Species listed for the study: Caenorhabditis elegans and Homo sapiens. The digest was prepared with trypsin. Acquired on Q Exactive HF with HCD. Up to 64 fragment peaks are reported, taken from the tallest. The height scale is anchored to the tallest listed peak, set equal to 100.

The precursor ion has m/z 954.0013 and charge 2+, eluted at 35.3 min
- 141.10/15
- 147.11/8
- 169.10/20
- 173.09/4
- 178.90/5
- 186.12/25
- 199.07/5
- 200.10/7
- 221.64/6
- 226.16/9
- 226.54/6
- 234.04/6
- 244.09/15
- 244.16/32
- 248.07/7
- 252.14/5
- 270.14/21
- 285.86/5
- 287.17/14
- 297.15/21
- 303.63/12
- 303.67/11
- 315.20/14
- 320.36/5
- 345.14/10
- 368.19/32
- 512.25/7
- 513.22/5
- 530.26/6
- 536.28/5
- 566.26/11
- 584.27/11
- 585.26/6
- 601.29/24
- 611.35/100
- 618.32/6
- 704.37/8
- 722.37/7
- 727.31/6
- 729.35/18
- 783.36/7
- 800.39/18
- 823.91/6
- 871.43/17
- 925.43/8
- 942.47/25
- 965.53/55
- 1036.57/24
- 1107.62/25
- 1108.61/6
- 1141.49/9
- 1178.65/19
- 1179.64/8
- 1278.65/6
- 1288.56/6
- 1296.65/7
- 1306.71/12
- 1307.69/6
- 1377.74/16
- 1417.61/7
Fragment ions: 141.10: int. AP-CO | 147.11: y(1) | 169.10: int. AP | 200.10: int. AQ | 226.16: y(2)-H2O | 244.09: b(2) | 244.16: y(2) | 287.17: int. TK[+57.0215] | 297.15: int. PAQ | 315.20: y(3) | 345.14: b(3) | 368.19: int. PAQA | 512.25: b(4)-H2O | 513.22: b(4)-NH3 | 530.26: b(4) | 584.27: b(5)-NH3 | 601.29: b(5) | 611.35: y(6) | 729.35: b(6) | 783.36: b(7)-NH3 | 800.39: b(7) | 823.91: b(17)-NH3++ | 871.43: b(8) | 925.43: b(9)-NH3 | 942.47: b(9) | 965.53: y(10) | 1036.57: y(11) | 1107.62: y(12) | 1178.65: y(13) | 1278.65: b(13)-H2O | 1296.65: b(13) | 1306.71: y(14) | 1377.74: y(15)
Call: DQTK[+57.0215]AQAAAPASVPAQAPK
Confidence: 0.90
Modifications: carbamidomethylation on K4
Elemental formula: C81H135N25O28
Error: -1.5 ppm
Matched intensity: 74%
Cleavages seen: 12 of 18